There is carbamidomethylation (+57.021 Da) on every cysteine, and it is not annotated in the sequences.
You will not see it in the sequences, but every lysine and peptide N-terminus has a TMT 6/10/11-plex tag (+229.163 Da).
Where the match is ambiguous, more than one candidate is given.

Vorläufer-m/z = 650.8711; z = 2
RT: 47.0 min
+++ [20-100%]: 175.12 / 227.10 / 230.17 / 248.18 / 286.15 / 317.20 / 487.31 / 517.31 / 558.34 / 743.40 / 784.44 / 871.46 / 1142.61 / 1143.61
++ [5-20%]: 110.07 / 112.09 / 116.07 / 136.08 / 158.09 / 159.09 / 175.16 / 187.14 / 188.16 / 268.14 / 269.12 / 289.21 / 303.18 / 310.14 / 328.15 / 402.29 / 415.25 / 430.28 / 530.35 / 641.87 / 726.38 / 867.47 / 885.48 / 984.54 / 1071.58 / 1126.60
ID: SLGAPETLQR
Est. probability: 99%
Modified residues: only the fixed ones
Theoretical neutral mass: 1299.7350 Da
Error: -5.6 ppm
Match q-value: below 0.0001
Protein: Threonine--tRNA ligase, mitochondrial (Tars2, Q3UQ84)
Location: 271-280
Neutral mass: 1299.728 Da
Residues the ladder does not order: P5-E6
Annotation: 112.09 = imm R-17; 158.09 = y1-17; 175.12 = y1; 227.10 = internal PE; 230.17 = tag ion; 286.15 = y2-17; 289.21 = a1; 303.18 = y2; 310.14 = internal PET-18; 317.20 = b1; 328.15 = internal PET; 402.29 = a2; 430.28 = b2; 487.31 = b3; 517.31 = y4; 530.35 = a4; 558.34 = b4; 641.87 = parent-18^2; 726.38 = y6-17; 743.40 = y6; 784.44 = b6; 867.47 = b7-18; 871.46 = y8; 885.48 = b7; 984.54 = y9

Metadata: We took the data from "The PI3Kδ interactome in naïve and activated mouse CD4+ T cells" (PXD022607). The sample derives from Mus musculus. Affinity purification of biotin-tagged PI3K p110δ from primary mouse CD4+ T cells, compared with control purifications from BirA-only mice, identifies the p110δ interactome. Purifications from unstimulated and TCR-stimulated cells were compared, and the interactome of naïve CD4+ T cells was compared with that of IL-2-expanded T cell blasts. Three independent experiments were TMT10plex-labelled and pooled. Protein digestion was performed with trypsin. For these measurements the instrument was Q Exactive Plus and fragmentation was done by HCD.